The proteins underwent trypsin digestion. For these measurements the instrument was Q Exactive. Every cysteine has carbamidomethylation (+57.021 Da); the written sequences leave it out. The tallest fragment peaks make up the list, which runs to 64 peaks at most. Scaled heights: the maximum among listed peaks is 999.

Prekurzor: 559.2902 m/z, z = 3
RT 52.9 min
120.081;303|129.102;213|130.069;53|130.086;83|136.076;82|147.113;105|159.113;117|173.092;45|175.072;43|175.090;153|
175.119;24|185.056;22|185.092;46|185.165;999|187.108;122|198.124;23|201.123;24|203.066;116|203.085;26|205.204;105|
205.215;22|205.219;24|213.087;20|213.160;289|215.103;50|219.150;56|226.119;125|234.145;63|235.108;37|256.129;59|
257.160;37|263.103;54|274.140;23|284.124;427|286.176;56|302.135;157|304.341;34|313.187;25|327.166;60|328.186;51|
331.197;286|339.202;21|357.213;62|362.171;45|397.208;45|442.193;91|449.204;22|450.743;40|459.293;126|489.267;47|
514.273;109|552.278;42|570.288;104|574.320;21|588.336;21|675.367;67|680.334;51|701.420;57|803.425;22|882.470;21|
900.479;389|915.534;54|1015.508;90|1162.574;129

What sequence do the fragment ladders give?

The neutral mass is 1674.849 Da for the 3+ precursor at m/z 559.2902.

y ladder, read from the C-terminal end, beginning with water plus a proton (19.018):
y1 147.113: +128.095 = K
y2 234.145: +87.032 = S
y3 331.197: +97.052 = P
y4 459.293: +128.096 = K
y5 574.320: +115.027 = D
y6 675.367: +101.047 = T
y7 803.425: +128.058 = Q
y8 900.479: +97.054 = P
y9 1015.508: +115.029 = D
y10 1162.574: +147.066 = F
Gap from the last y ion to MH+: 513.28 = a stretch of undetermined residues

In the b series, reading runs from the N-terminus and begins at a proton (1.007):
b2 213.160: +212.153 = a mass that would fit L/I + V
b3 328.186: +115.026 = D

Between the cleavages of b 328.186 and y 1162.574, by the precursor mass: 186.10 = a mass that would fit S + V

Reading, N- to C-terminus: [212.153]D[186.10]FDPQTDKPSK (unresolved stretches are given as masses).

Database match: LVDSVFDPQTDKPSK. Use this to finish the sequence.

212.153: LV, 212.152 by calculation
186.10: SV, 186.100 by calculation
Total: 1674.846 Da calculated, 1674.849 Da from the precursor.

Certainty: 0.99
Peak labels:
ion	m/z
y1	147.11
y2	234.15
y3	331.20
y4	459.29
y5	574.32
y6	675.37
y7	803.43
y8	900.48
y8++	450.74
y9	1015.51
y10	1162.57
b2	213.16
b3	328.19
y1-H2O	129.10
y1-NH3	130.09
y3-H2O	313.19
y8-H2O	882.47
b4-H2O	397.21
a2	185.17
internal SV-CO	159.11
internal DS-CO	175.07
internal DS-H2O	185.06
internal PS	185.09
internal SV	187.11
internal PQ-CO	198.12
internal DS	203.07
internal DP	213.09
internal VD	215.10
internal PQ	226.12
internal FD-CO	235.11
internal FD	263.10
internal VDS-H2O	284.12
internal VDS	302.14
internal PQT	327.17
internal VFD	362.17
internal DPQT	442.19
internal DSVF	449.20
internal PQTDK	570.29
imm(F)	120.08